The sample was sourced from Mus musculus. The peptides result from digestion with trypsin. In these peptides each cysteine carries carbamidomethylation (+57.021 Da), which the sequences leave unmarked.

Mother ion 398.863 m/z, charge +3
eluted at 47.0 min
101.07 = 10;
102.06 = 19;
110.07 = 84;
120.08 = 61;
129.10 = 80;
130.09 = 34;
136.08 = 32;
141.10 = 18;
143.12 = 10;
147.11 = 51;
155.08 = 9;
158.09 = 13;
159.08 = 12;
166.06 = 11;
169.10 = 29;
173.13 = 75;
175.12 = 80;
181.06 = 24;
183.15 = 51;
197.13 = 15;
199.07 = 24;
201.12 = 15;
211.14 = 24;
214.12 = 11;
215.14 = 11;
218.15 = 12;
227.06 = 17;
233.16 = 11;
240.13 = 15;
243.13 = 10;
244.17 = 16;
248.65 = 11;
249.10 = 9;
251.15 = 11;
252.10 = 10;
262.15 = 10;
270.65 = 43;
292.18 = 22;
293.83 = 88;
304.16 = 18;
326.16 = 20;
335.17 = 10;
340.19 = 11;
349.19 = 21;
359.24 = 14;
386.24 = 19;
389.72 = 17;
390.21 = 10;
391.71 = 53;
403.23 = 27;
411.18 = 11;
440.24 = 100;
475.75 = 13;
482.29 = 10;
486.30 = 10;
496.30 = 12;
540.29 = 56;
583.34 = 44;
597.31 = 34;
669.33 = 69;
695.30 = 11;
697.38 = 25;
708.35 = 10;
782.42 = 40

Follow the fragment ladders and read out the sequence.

The precursor's neutral mass is 1193.567 Da, given m/z 398.863 and charge 3+.

From the C-terminus, the y series, with water plus one proton (19.018) as its origin:
y1 175.12: +156.10 = R
y2 304.16: +129.04 = E
y3 403.23: +99.07 = V
y4 540.29: +137.06 = H
y5 669.33: +129.04 = E
y6 782.42: +113.09 = L/I
What remains between the final y ion and the whole peptide (MH+)? 412.15 = an open gap

What the steps support is [412.15]LEHVER; they leave the rest open. Read L as L or I.

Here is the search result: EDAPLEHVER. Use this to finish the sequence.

The gap of 412.15 is EDAP, calculated 412.159.
The peptide's calculated mass is 1193.568 Da.

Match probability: 0.99
Peak labels: 102.06 is a(1), 110.07 is H immonium, 158.09 is y(1)-NH3, 175.12 is y(1), 227.06 is b(2)-H2O, 270.65 is y(4)^2+, 293.83 is y(7)^3+, 304.16 is y(2), 326.16 is y(5)-H2O^2+, 335.17 is y(5)^2+, 340.19 is internal PLE, 391.71 is y(6)^2+, 403.23 is y(3), 440.24 is y(7)^2+, 475.75 is y(8)^2+, 540.29 is y(4), 669.33 is y(5), 782.42 is y(6)